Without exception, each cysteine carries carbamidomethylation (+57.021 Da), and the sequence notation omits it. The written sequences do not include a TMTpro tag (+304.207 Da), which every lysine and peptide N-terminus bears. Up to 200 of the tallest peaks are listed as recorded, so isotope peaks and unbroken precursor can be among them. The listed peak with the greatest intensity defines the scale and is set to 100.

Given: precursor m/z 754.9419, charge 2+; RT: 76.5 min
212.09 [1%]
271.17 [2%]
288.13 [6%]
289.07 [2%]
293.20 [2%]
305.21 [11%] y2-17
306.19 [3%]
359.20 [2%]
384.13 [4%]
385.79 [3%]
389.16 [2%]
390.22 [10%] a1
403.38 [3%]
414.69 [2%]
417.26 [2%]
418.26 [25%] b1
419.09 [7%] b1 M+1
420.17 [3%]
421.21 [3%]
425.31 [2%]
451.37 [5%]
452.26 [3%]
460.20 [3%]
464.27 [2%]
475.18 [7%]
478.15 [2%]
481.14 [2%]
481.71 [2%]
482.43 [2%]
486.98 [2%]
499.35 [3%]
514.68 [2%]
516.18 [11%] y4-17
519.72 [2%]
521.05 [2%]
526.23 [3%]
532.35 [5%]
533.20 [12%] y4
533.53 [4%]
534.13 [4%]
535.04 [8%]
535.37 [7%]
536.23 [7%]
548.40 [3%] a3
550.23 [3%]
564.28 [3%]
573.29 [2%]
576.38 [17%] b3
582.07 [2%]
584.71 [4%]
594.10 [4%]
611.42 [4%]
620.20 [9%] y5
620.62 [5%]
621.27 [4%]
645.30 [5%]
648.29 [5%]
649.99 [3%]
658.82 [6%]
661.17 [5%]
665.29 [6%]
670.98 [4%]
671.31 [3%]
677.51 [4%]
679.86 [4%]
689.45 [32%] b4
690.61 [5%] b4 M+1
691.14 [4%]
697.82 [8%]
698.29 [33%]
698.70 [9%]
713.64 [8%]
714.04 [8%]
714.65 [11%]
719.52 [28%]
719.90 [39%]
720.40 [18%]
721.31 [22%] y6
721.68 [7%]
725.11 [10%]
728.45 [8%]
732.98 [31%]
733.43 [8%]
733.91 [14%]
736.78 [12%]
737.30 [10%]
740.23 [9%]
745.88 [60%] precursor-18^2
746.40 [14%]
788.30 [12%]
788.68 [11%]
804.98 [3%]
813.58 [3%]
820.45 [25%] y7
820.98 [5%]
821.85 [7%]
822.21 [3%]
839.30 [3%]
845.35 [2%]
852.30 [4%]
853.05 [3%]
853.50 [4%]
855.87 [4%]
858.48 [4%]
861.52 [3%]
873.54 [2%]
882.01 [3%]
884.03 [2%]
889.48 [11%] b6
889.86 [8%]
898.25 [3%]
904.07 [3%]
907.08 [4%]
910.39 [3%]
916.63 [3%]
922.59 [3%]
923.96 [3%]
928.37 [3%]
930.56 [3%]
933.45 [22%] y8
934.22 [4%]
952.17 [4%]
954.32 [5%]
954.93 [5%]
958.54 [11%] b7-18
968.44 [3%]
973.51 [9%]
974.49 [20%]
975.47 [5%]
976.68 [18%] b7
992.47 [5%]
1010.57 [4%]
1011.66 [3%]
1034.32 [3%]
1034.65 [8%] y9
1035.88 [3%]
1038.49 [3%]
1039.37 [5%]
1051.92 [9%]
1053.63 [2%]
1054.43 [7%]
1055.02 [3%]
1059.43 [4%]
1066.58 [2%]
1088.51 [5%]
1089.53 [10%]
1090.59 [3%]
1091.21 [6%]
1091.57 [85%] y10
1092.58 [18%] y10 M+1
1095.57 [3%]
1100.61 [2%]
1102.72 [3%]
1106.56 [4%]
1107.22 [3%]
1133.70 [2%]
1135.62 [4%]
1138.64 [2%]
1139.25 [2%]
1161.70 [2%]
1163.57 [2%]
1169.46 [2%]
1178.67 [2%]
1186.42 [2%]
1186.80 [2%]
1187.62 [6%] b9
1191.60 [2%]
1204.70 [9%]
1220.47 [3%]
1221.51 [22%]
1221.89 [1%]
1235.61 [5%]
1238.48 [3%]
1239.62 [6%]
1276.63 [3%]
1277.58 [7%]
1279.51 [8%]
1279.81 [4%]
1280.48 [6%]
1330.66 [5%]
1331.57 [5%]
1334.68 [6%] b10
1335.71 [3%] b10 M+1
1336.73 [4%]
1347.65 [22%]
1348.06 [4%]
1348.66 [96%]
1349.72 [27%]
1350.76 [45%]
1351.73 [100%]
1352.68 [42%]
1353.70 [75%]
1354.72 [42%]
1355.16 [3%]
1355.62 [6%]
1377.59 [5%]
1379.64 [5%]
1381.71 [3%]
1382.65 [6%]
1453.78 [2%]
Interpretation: LGTLVTSPNFR (99%)
Modified residues: only the fixed ones | Precursor error: +0.6 ppm | Matched intensity: 25% | Bond coverage: 9 of 10 | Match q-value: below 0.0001 | Observed mass: 1507.869 Da | Residues whose order the peaks leave open: P8-N9

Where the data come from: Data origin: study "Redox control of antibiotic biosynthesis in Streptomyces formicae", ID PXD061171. Sample source (organism): Streptomyces formicae. Sample conditions: material: whole-cell biomass; medium: SFM agar; time: 5 days growth. The peptides come from proteins digested with trypsin. Fragment spectra were generated by CID and measured on Orbitrap Eclipse. MS2 resolution: low (0.5 m/z tolerance).